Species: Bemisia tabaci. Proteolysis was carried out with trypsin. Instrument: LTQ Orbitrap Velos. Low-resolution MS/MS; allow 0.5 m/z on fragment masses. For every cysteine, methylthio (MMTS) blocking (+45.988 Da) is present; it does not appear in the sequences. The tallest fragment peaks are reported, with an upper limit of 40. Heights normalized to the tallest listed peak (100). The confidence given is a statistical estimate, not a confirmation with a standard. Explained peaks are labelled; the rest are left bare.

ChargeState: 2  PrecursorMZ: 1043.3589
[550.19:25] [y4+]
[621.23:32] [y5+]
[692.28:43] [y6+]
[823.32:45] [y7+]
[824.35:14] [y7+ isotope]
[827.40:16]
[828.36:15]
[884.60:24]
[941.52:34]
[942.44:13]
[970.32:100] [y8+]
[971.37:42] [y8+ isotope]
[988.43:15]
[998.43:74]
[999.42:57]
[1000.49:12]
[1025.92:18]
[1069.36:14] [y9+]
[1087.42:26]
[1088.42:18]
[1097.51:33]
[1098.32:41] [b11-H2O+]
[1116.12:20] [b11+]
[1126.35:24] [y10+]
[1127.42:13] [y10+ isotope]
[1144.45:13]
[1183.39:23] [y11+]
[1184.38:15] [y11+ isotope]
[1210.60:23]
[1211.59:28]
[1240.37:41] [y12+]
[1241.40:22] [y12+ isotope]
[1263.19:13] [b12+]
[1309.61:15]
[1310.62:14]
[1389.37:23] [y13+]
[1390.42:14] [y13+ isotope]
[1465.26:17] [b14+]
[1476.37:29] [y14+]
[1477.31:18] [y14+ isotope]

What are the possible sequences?
ECDSESCGGGVFMAAMEDR
Probability: 99%

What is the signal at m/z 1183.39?
m/z 1183.39 represents y11+, namely the last 11 residues (GGVFMAAMEDR), charge 1+.

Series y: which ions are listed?
y4, y5, y6, y7, y8, y9, y10, y11, y12, y13 and y14.

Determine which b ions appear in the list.
b11, b12 and b14.

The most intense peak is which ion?
You are looking at y8+ at m/z 970.32, which corresponds to the last 8 residues (FMAAMEDR), charge 1+.